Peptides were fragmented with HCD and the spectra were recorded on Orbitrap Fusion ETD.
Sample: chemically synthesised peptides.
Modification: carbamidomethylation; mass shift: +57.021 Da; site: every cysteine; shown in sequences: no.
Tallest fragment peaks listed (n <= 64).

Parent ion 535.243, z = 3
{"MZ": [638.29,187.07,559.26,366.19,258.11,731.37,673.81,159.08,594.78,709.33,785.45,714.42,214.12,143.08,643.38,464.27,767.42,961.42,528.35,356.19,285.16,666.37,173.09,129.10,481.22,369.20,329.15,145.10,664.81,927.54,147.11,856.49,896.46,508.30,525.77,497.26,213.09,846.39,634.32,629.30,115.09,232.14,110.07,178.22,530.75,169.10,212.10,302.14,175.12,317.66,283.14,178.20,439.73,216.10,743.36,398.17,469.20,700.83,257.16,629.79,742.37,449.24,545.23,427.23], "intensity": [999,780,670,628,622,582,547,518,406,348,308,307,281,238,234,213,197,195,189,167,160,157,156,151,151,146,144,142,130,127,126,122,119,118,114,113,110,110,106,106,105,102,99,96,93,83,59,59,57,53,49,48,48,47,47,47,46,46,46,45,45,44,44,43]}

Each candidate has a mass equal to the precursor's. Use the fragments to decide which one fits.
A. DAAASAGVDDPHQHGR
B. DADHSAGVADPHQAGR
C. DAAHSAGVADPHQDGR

Result: A, DAAASAGVDDPHQHGR. Count the b and y ions that match: 20 for A, 4 for B and 7 for C.

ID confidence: confident
Peak annotations: 175.12 y1; 232.14 y2; 369.20 y3; 497.26 y4; 634.32 y5; 317.66 y5++; 731.37 y6; 366.19 y6++; 846.39 y7; 961.42 y8; 481.22 y8++; 530.75 y9++; 559.26 y10++; 594.78 y11++; 638.29 y12++; 673.81 y13++; 709.33 y14++; 187.07 b2; 258.11 b3; 329.15 b4; 629.30 y12-H2O++; 629.79 y12-NH3++; 664.81 y13-H2O++; 398.17 b5-H2O; 469.20 b6-H2O; 545.23 b12-H2O++; 159.08 a2; 115.09 int AA-CO; 143.08 int AA; 213.09 int DP; 214.12 int AAA; 216.10 int SAG; 110.07 imm H